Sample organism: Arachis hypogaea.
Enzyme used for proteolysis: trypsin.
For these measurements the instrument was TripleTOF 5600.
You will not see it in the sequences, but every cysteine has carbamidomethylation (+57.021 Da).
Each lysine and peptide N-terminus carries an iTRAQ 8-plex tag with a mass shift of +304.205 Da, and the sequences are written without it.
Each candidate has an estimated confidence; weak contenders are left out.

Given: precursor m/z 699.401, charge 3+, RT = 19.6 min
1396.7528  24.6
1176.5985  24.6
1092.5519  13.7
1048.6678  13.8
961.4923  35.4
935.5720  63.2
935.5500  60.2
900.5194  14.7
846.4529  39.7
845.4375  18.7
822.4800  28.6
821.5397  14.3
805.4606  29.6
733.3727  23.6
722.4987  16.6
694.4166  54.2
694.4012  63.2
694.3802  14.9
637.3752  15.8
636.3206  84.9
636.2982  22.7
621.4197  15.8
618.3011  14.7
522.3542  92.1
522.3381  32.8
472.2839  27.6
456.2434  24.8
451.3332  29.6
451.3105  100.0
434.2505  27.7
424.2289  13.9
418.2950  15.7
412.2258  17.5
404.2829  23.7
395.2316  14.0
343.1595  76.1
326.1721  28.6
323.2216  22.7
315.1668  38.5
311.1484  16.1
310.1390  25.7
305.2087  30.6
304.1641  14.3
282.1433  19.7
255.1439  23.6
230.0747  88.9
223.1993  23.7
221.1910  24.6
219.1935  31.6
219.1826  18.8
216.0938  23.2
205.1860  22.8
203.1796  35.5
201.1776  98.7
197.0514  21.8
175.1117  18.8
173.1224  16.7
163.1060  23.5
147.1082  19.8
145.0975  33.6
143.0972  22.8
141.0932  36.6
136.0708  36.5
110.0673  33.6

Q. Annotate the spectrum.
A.
ion	m/z
y1	451.3105
y2	522.3542
y3	621.4197
y5	821.5397
y7	1048.6678
b1	434.2505
b3	636.3206
b4	733.3727
b5	846.4529
b6	961.4923
b3-H2O	618.3011
internal SQV	315.1668
internal DPL	326.1721

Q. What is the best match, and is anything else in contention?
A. ESDPLDSQVVTVAK
Assignment confidence: 99%
Other candidates: none